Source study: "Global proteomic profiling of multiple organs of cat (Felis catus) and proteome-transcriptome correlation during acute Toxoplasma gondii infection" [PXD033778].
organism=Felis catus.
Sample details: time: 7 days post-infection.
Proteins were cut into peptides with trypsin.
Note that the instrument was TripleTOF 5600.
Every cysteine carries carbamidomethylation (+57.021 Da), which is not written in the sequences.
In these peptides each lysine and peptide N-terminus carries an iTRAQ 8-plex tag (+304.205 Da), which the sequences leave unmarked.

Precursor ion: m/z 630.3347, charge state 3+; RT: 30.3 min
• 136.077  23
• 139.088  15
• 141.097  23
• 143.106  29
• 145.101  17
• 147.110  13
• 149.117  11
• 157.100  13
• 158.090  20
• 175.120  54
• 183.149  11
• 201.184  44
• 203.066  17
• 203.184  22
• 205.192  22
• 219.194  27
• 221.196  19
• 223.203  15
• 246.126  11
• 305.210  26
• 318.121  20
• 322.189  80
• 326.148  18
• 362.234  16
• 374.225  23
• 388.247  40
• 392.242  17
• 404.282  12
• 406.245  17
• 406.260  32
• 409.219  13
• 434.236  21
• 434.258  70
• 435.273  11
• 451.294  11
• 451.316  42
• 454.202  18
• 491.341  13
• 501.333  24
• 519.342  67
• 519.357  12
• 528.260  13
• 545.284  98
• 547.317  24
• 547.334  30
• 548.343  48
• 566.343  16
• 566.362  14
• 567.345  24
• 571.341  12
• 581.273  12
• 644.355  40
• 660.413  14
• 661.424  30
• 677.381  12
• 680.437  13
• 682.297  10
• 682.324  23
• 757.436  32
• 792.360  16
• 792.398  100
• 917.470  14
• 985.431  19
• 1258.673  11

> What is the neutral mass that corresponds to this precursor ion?
A neutral mass of 1887.982 Da follows from (m/z − 1.00728) × 3.

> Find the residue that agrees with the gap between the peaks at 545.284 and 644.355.
The gap equals 99.071 and corresponds to valine (V), which has a residue mass of 99.068.

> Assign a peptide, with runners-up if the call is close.
TLPGGNQCIVPICR
Confidence: 0.99

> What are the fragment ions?
158.090 = y1-NH3, 175.120 = y1, 305.210 = intact tag, 318.121 = y2-NH3, 326.148 = internal PGGN, 406.260 = b1, 454.202 = internal PGGNQ, 491.341 = a2, 501.333 = b2-H2O, 519.342 = b2, 528.260 = y4-NH3, 545.284 = y4, 644.355 = y5, 757.436 = y6, 917.470 = y7

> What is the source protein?
Fibrillin 2 (FBN2, A0ABI7Z0U3), residues 103 to 116 (not unique: other genes encoding it, 1).

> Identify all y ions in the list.
y1, y4, y5, y6 and y7.

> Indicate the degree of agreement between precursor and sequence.
Calculated m/z: 630.3395; error: -7.6 ppm.